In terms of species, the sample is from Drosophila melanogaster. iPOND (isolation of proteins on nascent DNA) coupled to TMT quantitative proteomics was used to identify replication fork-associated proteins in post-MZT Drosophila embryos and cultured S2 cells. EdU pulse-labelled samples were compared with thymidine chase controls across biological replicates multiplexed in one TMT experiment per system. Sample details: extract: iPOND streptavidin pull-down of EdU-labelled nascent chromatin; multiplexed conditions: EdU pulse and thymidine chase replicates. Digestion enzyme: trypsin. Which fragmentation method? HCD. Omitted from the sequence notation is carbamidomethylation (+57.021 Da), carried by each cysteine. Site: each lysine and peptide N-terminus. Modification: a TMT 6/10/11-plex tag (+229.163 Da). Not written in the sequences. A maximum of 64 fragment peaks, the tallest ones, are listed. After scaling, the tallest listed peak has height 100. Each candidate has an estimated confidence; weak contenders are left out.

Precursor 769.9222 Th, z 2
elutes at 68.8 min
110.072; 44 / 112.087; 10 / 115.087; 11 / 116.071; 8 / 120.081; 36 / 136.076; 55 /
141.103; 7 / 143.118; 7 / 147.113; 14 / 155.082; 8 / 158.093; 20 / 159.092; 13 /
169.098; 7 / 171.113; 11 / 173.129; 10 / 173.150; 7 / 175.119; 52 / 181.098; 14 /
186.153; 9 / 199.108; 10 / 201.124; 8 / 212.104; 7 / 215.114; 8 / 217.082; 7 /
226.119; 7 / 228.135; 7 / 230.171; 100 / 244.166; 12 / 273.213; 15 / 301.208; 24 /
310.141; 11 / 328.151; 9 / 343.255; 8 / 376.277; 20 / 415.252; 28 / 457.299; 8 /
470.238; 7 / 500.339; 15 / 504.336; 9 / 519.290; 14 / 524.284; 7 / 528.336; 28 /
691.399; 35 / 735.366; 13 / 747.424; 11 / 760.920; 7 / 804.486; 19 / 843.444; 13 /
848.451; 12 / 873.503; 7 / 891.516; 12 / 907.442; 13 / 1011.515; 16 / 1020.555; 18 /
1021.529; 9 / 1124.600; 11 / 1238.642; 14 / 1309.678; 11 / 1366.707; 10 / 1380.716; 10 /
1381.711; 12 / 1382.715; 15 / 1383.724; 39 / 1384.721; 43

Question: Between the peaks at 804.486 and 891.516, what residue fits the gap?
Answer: The gap amounts to 87.030; the matching residue is serine (S) at residue mass 87.032.

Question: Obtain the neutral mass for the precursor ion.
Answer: Result 1537.830 Da; calc: (m/z − 1.00728) × 2.

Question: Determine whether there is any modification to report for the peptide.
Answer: Modifications to report: none.

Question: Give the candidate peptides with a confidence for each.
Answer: ANLYLSELSSGR
Probability correct: 99%
Other candidates: none found

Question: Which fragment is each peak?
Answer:
- 175.119: y1
- 519.290: y5
- 735.366: y7
- 848.451: y8
- 1011.515: y9
- 1124.600: y10
- 1238.642: y11
- 301.208: b1
- 415.252: b2
- 528.336: b3
- 691.399: b4
- 804.486: b5
- 891.516: b6
- 1020.555: b7
- 158.093: y1-NH3
- 215.114: y2-NH3
- 873.503: b6-H2O
- 273.213: a1
- 500.339: a3
- 760.920: parent-H2O 2+
- 112.087: immonium R-NH3
- 136.076: immonium Y
- 230.171: intact tag

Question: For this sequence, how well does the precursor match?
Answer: The m/z calculates to 769.9224, so the error is -0.3 ppm.

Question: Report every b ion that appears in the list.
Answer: b1, b2, b3, b4, b5, b6 and b7.

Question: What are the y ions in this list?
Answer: y1, y5, y7, y8, y9, y10 and y11.